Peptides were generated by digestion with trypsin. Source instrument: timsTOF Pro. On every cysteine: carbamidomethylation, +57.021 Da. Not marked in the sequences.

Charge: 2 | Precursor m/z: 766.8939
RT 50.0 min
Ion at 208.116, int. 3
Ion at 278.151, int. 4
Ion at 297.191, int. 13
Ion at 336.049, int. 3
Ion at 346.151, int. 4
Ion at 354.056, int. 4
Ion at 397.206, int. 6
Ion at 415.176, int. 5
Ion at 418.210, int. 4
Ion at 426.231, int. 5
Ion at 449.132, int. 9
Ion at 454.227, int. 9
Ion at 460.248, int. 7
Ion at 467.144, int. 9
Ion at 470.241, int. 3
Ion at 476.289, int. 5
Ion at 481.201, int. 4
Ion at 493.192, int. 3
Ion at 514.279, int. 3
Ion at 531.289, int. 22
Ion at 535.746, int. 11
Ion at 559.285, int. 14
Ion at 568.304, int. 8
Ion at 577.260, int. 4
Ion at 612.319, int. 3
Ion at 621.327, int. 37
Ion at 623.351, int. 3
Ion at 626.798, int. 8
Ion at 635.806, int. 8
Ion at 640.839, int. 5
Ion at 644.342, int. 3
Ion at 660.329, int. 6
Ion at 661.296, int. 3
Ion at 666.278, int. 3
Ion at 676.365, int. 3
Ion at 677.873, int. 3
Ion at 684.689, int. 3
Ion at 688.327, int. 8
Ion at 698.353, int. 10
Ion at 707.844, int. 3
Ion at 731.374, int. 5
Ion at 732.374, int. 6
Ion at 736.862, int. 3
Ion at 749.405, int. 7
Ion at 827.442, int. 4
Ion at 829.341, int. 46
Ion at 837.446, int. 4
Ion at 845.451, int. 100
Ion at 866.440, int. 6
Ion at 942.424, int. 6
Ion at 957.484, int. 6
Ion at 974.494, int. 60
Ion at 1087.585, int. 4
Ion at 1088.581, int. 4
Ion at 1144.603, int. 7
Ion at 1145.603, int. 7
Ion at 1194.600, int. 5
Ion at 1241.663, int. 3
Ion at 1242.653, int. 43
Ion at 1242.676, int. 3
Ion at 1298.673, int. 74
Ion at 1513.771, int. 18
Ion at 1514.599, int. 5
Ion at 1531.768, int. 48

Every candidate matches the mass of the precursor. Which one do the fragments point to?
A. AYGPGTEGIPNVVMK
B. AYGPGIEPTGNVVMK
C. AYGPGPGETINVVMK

B fits best.

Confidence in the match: almost certain, 99%
Labelled peaks:
  278.15 y2
  397.21 PGIE internal
  476.29 y4
  531.29 a6
  559.29 b6
  568.30 PTGNVV internal
  612.32 y12-H2O++
  621.33 y12++
  640.84 y13-H2O++
  660.33 a7
  688.33 b7
  731.37 y14++
  827.44 y8-H2O
  845.45 y8
  974.49 y9
  1087.59 y10
  1088.58 y10 13C
  1144.60 y11
  1145.60 y11 13C
  1241.66 y12
  1242.68 y12 13C
  1298.67 y13